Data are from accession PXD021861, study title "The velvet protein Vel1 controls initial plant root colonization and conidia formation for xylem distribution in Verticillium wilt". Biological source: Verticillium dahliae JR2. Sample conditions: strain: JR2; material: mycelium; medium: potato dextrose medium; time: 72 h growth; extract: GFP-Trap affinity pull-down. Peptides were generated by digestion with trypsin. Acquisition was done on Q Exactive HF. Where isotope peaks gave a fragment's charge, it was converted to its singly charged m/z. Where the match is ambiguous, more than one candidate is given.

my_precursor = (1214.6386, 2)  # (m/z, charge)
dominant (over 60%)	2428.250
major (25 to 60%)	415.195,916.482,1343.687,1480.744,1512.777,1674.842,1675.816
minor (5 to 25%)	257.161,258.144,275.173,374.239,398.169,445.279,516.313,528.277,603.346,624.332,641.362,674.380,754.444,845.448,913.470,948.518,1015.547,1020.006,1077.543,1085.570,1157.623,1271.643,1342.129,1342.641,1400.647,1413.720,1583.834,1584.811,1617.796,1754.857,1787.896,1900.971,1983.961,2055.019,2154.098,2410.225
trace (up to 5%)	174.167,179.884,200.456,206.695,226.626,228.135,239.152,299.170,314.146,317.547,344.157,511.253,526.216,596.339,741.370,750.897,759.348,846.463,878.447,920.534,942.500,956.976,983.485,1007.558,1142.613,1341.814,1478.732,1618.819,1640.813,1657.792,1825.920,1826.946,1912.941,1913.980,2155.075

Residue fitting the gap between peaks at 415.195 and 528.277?
Gap 113.082: leucine or isoleucine (L/I), residue mass 113.084.

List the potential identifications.
TNQAILIGHHGEAAVAGNASAAVQK
Confidence: 99%

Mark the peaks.
228.135	internal-VQ
257.161	y2-H2O
258.144	y2-NH3
275.173	y2
299.170	internal-AVQ
314.146	internal-NQA
344.157	b3
374.239	y3
398.169	b4-NH3
415.195	b4
445.279	y4
511.253	b5-NH3
516.313	y5
528.277	b5
603.346	y6
624.332	b6-NH3
641.362	b6
674.380	y7
754.444	b7
845.448	y9
913.470	b19++
916.482	y10
920.534	a9
942.500	y20-NH3++
948.518	b9
956.976	b20++
983.485	b21-H2O++
1007.558	y21++
1015.547	y11
1077.543	b23++
1085.570	b10
1142.613	b11
1157.623	y13
1271.643	b12
1343.687	y15
1413.720	b14
1480.744	y16
1512.777	b15
1583.834	b16
1617.796	y17
1657.792	y18-NH3
1674.842	y18
1787.896	y19
1825.920	b19
1900.971	y20
1912.941	b20
1983.961	b21
2055.019	b22
2154.098	b23
2428.250	precursor

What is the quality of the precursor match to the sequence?
Compared with the calculated m/z (1214.6382), the error amounts to +0.3 ppm.

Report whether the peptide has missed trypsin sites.
No missed sites.

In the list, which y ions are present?
y2, y3, y4, y5, y6, y7, y9, y10, y11, y13, y15, y16, y17, y18, y19, y20 and y21.

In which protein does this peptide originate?
Profilin (BJF96_g202, A0A444S5Q3), residues 97 to 121.